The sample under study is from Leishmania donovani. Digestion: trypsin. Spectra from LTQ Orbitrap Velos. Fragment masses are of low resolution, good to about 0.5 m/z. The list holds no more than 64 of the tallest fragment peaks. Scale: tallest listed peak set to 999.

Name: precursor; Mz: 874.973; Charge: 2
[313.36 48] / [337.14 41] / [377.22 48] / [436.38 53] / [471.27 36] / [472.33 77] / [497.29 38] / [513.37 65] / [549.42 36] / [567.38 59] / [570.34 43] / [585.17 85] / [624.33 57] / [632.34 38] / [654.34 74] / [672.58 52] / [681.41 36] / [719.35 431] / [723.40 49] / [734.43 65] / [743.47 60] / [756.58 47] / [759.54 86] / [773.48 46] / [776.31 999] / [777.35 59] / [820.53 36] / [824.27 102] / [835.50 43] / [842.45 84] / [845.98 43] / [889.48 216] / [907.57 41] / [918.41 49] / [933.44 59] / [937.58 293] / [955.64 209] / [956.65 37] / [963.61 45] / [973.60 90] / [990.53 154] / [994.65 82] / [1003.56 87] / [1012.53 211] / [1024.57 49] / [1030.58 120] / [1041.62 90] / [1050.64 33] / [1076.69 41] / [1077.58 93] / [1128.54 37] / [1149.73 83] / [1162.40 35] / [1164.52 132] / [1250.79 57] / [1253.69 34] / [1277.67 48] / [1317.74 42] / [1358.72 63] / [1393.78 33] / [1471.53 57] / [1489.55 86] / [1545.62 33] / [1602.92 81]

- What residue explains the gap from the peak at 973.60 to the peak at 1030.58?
  Delta = 56.98; match: glycine (G) (residue mass 57.02).

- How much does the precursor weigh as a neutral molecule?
  1747.931 Da, calculated as (m/z − 1.00728) × 2.

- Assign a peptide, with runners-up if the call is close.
  TVASLISSTLGPC(+57.02)AMLK
Certainty: almost certain, 99%
Alternatives: none found

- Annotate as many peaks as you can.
  b5 = 472.33, b6-H2O = 567.38, b7-H2O = 654.34, y6 = 719.35, b8 = 759.54, y7 = 776.31, y7 13C = 777.35, y16(2+) = 824.27, b9-H2O = 842.45, y8 = 889.48, b10-H2O = 955.64, b10-H2O 13C = 956.65, b10 = 973.60, y9 = 990.53, b11-H2O = 1012.53, b11 = 1030.58, y10 = 1077.58, y11 = 1164.52, y12 = 1277.67, b14 = 1358.72, b16 = 1602.92

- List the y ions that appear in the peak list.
  y6, y7, y8, y9, y10, y11, y12 and y16.

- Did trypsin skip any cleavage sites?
  It has none.

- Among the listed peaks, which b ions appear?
  b5, b8, b10, b11, b14 and b16.